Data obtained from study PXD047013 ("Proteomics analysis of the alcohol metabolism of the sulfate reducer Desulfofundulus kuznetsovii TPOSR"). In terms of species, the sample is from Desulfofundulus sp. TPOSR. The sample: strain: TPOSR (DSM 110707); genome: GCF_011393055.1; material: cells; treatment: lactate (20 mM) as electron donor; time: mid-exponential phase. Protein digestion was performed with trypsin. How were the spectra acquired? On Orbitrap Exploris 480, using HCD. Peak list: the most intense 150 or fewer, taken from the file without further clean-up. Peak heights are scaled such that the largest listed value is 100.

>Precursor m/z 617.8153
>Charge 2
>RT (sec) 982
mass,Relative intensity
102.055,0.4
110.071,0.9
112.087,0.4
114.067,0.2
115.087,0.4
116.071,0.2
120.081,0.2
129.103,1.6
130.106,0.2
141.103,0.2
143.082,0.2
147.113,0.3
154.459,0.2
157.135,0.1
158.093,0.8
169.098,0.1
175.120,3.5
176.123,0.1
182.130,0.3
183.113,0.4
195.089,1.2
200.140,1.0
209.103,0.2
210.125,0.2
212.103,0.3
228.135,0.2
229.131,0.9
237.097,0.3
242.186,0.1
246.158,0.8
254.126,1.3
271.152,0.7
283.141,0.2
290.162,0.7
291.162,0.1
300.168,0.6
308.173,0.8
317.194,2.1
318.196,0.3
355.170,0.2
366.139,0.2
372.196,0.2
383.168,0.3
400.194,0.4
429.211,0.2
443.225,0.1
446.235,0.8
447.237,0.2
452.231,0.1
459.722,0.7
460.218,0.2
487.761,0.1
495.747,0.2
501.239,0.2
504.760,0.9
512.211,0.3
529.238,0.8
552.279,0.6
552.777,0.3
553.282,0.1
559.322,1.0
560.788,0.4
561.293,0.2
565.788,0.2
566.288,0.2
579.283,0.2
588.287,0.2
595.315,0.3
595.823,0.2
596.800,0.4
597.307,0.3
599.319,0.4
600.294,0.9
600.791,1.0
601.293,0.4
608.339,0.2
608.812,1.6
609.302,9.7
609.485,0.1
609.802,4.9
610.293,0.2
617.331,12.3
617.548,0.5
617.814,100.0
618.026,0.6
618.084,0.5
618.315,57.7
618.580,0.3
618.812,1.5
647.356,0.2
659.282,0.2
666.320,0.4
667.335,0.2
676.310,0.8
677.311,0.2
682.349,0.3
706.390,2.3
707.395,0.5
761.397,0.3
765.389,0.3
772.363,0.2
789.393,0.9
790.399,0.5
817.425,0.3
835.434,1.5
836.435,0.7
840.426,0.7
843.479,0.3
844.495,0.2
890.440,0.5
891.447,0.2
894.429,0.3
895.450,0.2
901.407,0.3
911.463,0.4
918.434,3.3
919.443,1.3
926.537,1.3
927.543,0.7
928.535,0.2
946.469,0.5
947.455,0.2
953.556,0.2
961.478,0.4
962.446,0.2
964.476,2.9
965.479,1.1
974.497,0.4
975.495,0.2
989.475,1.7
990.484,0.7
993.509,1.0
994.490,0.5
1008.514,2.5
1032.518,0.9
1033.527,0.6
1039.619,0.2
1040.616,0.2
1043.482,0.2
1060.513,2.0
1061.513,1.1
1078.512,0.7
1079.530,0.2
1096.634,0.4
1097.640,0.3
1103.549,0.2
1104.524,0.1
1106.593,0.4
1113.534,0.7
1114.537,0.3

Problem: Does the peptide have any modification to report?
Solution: The answer is no.

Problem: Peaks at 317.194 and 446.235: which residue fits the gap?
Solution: A residue mass of 129.043, that of glutamate (E), matches the observed gap of 129.041.

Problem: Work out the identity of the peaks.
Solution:
* 175.12 = y1 +R
* 246.16 = y2 +A
* 317.19 = y3 +A
* 446.24 = y4 +E
* 559.32 = y5 +L
* 706.39 = y6 +F
* 835.43 = y7 +E
* 964.48 = y8 +E
* 560.79 = y9^2+ +R
* 271.15 = b2 +NR
* 400.19 = b3 +E
* 529.24 = b4 +E
* 676.31 = b5 +F
* 789.39 = b6 +L
* 918.43 = b7 +E
* 459.72 = b7^2+
* 989.48 = b8 +A
* 1060.51 = b9 +A
* 158.09 = y1-NH3
* 229.13 = y2-NH3
* 300.17 = y3-NH3
* 429.21 = y4-NH3
* 817.43 = y7-H2O
* 946.47 = y8-H2O
* 947.46 = y8-NH3
* 1103.55 = y9-NH3
* 552.28 = y9-NH3^2+
* 254.13 = b2-NH3
* 383.17 = b3-NH3
* 512.21 = b4-NH3
* 659.28 = b5-NH3
* 772.36 = b6-NH3
* 901.41 = b7-NH3
* 1043.48 = b9-NH3
* 372.20 = a3
* 761.40 = a6
* 890.44 = a7
* 961.48 = a8
* 1032.52 = a9
* 608.81 = p-H2O^2+
* 609.30 = p-NH3^2+
* 617.81 = p^2+
* 115.09 = internal AA-CO
* 143.08 = internal AA
* 102.06 = imm(E)
* 112.09 = imm(R-NH3)
* 120.08 = imm(F)
* 176.12 = y1 isotope
* 318.20 = y3 isotope
* 447.24 = y4 isotope
* 552.78 = y9-NH3^2+ isotope
* 553.28 = y9-NH3^2+ 2nd isotope
* 561.29 = y9^2+ isotope
* 609.80 = p-NH3^2+ isotope
* 618.32 = p^2+ isotope
* 618.81 = p^2+ 2nd isotope
* 677.31 = b5 isotope
* 707.40 = y6 isotope
* 790.40 = b6 isotope
* 836.44 = y7 isotope
* 891.45 = a7 isotope
* 919.44 = b7 isotope
* 965.48 = y8 isotope
* 990.48 = b8 isotope
* 1033.53 = a9 isotope
* 1061.51 = b9 isotope

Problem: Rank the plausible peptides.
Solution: NREEFLEAAR
P(correct): 0.99